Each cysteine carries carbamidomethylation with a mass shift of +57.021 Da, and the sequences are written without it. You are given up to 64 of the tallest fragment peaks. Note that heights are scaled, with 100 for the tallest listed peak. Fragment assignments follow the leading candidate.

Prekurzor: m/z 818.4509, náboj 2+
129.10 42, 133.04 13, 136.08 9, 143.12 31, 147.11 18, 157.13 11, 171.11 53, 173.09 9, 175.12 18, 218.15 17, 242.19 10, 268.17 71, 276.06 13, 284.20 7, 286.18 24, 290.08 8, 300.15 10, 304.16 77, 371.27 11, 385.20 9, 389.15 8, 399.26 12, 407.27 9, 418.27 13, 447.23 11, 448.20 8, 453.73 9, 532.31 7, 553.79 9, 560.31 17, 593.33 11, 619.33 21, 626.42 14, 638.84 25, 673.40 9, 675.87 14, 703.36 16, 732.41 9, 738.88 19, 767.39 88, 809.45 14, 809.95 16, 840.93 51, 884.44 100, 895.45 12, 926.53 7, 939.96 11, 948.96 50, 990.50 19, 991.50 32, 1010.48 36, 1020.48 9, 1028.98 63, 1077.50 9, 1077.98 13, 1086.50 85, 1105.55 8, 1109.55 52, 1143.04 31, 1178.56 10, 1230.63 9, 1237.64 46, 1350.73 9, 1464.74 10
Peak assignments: 129.10 y1-H2O, 136.08 immonium Y, 147.11 y1, 173.09 b2, 218.15 y2, 268.17 b3-H2O, 286.18 b3, 371.27 a4, 399.26 b4, 418.27 y4, 619.33 y11++, 626.42 b6, 675.87 y12++, 732.41 y13++, 809.45 prec-H2O++, 809.95 prec-H2O++ isotope, 895.45 y8, 926.53 b9, 1010.48 y9, 1109.55 y10, 1237.64 y11, 1350.73 y12
Best candidate: ATLIKVDNAYESLAK (0.99)
Mods: none
Calculated monoisotopic mass: 1634.8879 Da
Mass error: -0.4 ppm
Cleavages seen: 10 of 14
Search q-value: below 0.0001
Observed mass: 1634.887 Da

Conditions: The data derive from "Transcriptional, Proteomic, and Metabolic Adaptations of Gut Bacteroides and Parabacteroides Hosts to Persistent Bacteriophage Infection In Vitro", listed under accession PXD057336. The protease here was trypsin. Acquired on Orbitrap Exploris 480 with HCD.